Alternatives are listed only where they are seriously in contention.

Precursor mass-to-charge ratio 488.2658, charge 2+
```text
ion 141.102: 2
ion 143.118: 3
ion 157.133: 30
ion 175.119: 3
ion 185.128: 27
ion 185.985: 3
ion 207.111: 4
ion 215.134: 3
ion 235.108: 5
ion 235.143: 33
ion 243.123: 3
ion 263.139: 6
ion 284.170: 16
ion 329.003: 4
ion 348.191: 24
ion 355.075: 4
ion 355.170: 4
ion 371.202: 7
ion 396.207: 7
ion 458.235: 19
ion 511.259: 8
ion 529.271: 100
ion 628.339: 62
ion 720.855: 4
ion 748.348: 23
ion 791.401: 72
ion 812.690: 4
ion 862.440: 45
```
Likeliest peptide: LAYVASSHK
Chance of being right: 99%
Runners-up: none
Molecular formula: C44H70N12O13 | Cleavages seen: 7 of 8 | Species: Homo sapiens | Termini: one end was not made by the enzyme
Peaks accounted for:
- a2, 157.133
- b2, 185.128
- internal AY-CO, 207.111
- internal AY, 235.108
- internal YV-CO, 235.143
- internal YV, 263.139
- y2, 284.170
- b3, 348.191
- y3, 371.202
- y7++, 396.207
- y4, 458.235
- y5-H2O, 511.259
- y5, 529.271
- y6, 628.339
- y7, 791.401
- y8, 862.440

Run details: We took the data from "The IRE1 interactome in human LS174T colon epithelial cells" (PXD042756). Sample: Homo sapiens. Conditions of this sample: strain: LS174T; material: colon epithelial cell line. Protease: trypsin. The spectra were recorded on Q Exactive. Multiply charged fragments may be listed at their singly charged m/z, since the data were charge-deconvoluted.